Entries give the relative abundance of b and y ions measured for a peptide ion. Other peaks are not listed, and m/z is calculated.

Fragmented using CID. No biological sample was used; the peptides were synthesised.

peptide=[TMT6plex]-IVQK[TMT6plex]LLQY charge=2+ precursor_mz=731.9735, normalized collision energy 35
343.254	110	b1
442.323	60	b2
464.323	170	b4(2+)
520.865	240	b5(2+)
560.850	70	y7(2+)
570.381	50	b3
577.407	340	b6(2+)
641.437	999	b7(2+)
893.566	50	y5
927.639	30	b4
1021.624	80	y6
1040.723	30	b5
1120.693	140	y7
1153.807	50	b6

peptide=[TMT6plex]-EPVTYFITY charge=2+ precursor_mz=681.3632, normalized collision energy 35
283.129	437	y2
396.213	624	y3
456.266	125	b2
543.281	125	y4
555.334	125	b3
656.382	62	b4
819.445	375	b5
966.513	437	b6
1079.597	999	b7

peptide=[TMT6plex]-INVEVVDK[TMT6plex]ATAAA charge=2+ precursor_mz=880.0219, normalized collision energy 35
343.254	80	b1
381.240	10	y6(2+)
457.297	120	b2
556.366	120	b3
602.343	20	y10(2+)
678.419	310	b8(2+)
685.408	300	b4
708.898	30	y12(2+)
713.937	350	b9(2+)
761.472	480	y6
764.461	290	b10(2+)
784.477	180	b5
799.980	799	b11(2+)
835.498	999	b12(2+)
883.545	30	b6
975.567	100	y8
998.572	519	b7
1074.636	130	y9
1203.678	120	y10
1302.747	40	y11
1416.790	130	y12
1426.867	10	b9

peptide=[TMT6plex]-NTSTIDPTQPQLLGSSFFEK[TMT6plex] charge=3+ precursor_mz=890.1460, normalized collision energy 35
326.697	25	y3(2+)
344.213	12	b1
376.276	296	y1
445.261	25	b2
487.263	37	y6(2+)
505.318	271	y2
515.774	37	y7(2+)
532.293	25	b3
572.316	25	y8(2+)
628.858	25	y9(2+)
633.341	49	b4
652.387	493	y3
692.887	12	y10(2+)
741.414	691	y11(2+)
746.425	296	b5
799.455	345	y4
805.443	86	y12(2+)
855.967	25	y13(2+)
861.452	555	b6
904.493	136	y14(2+)
958.504	25	b7
962.007	99	y15(2+)
973.519	210	y6
1018.549	37	y16(2+)
1030.541	542	y7
1059.552	99	b8
1069.073	25	y17(2+)
1112.589	25	y18(2+)
1143.625	136	y8
1163.112	12	y19(2+)
1187.611	999	b9
1256.709	185	y9
1412.722	25	b11
1481.820	62	y11
1525.806	25	b12
1638.890	25	b13

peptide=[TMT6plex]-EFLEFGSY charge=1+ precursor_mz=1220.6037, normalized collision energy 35
359.213	146	b1
506.281	439	b2
602.246	12	y5
619.365	487	b3
748.408	999	b4
895.476	402	b5
952.498	256	b6
1039.530	219	b7

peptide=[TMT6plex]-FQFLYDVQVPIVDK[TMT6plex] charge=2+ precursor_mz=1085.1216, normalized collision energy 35
376.276	300	y1
377.239	70	b1
491.303	100	y2
505.297	140	b2
590.371	110	y3
652.366	200	b3
703.455	20	y4
765.450	310	b4
800.508	999	y5
899.576	210	y6
928.513	200	b5
1027.635	120	y7
1043.540	799	b6
1126.703	450	y8
1142.608	310	b7
1241.730	190	y9
1270.667	460	b8
1369.735	639	b9
1404.794	210	y10
1517.878	80	y11
1579.872	50	b11
1664.946	40	y12
1678.941	40	b12
1793.005	20	y13
1793.968	110	b13

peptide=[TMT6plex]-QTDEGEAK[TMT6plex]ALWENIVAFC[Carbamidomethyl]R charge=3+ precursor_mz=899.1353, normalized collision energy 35
335.150	30	y2
358.229	130	b1
440.229	10	y7(2+)
459.276	60	b2
482.218	70	y3
553.255	160	y4
574.303	609	b3
652.324	180	y5
654.332	90	y10(2+)
659.356	519	b8(2+)
689.850	10	y11(2+)
694.875	440	b9(2+)
703.346	180	b4
751.417	759	b10(2+)
760.367	90	b5
765.408	100	y6
844.456	330	b11(2+)
868.479	240	y12(2+)
879.451	390	y7
889.410	130	b6
903.998	120	y13(2+)
908.978	160	b12(2+)
960.447	150	b7
965.999	699	b13(2+)
968.519	60	y14(2+)
997.030	380	y15(2+)
1008.493	360	y8
1022.541	440	b14(2+)
1061.551	999	y16(2+)
1072.075	390	b15(2+)
1107.594	260	b16(2+)
1119.065	140	y17(2+)
1169.589	410	y18(2+)
1181.128	100	b17(2+)
1194.572	400	y9
1261.144	200	b18(2+)
1307.656	150	y10
1317.705	30	b8
1378.694	160	y11
1388.742	10	b9
1501.826	20	b10

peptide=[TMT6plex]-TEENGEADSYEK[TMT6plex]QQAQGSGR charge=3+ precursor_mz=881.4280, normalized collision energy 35
331.218	20	b1
376.194	20	y4
460.260	50	b2
504.252	10	y5
575.290	40	y6
589.303	50	b3
594.836	110	y9(2+)
659.357	30	y10(2+)
703.348	70	y7
740.889	30	y11(2+)
760.367	30	b5
784.405	999	y12(2+)
831.407	50	y8
841.918	30	y13(2+)
889.410	60	b6
906.439	70	b12(2+)
941.958	20	y15(2+)
960.447	40	b7
970.468	120	y16(2+)
1027.490	60	y17(2+)
1034.497	100	b14(2+)
1070.016	70	b15(2+)
1075.474	390	b8
1092.012	80	y18(2+)
1134.045	80	b16(2+)
1156.533	60	y19(2+)
1162.506	30	b9
1188.665	30	y9
1206.072	20	b18(2+)
1234.583	130	b19(2+)
1317.707	10	y10
1325.569	10	b10
1454.612	40	b11
1567.803	20	y12

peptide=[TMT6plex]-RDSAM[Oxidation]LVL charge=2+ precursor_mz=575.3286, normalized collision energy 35
403.705	266	b5(2+)
460.247	599	b6(2+)
501.298	333	b2
509.781	999	b7(2+)
919.487	67	b6

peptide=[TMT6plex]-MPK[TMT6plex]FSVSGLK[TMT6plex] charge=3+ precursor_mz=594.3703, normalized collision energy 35
361.211	140	b1
376.276	80	y1
408.264	30	b3(2+)
481.799	70	b4(2+)
489.360	30	y2
525.315	170	b5(2+)
546.381	80	y3
574.849	200	b6(2+)
618.365	80	b7(2+)
633.413	230	y4
646.875	90	b8(2+)
662.424	20	y8(2+)
703.418	80	b9(2+)
710.950	999	y9(2+)
732.482	60	y5
815.521	10	b3
819.514	50	y6
966.582	40	y7

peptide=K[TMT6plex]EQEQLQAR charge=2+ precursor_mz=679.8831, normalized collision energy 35
246.156	40	y2
308.182	20	y5(2+)
372.704	80	y6(2+)
374.215	50	y3
436.737	50	b5(2+)
487.308	719	b2
493.279	260	b6(2+)
501.254	20	y8(2+)
557.309	30	b7(2+)
592.827	190	b8(2+)
615.366	999	b3
744.409	769	b4
872.468	899	b5
985.552	350	b6
1001.501	70	y8
1113.610	220	b7
1184.647	430	b8